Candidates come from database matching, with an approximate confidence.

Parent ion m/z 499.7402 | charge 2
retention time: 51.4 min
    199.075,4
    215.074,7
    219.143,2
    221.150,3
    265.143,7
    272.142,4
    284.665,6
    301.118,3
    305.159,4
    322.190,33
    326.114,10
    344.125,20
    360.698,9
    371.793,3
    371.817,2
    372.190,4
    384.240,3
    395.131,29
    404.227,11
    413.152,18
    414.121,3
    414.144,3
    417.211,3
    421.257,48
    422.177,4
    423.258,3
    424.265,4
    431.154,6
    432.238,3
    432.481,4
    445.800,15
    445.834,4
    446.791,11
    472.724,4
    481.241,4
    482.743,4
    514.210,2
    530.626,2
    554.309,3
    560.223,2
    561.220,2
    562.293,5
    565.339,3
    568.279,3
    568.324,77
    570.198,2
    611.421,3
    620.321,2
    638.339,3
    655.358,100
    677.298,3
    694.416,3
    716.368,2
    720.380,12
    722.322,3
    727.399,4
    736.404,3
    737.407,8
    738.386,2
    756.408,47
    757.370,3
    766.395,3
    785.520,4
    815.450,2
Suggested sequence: C[Pyro-carbamidomethyl]VTSFVFR (medium)
Neutral mass: 997.466 Da
Ion assignments: {"y4^2": 284.665, "y2-NH3": 305.159, "y2": 322.190, "b3-H2O": 326.114, "b3": 344.125, "y3-NH3": 404.227, "b4-H2O": 413.152, "y3": 421.257, "b4": 431.154, "b5-H2O": 560.223, "y4": 568.324, "y5-NH3": 638.339, "y5": 655.358, "b6": 677.298, "y6-H2O": 738.386, "y6": 756.408}

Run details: Organism of origin: Caulobacter vibrioides NA1000. Sample details: strain: NA1000; medium: PYE. The digesting enzyme was trypsin. Data acquired on timsTOF Pro.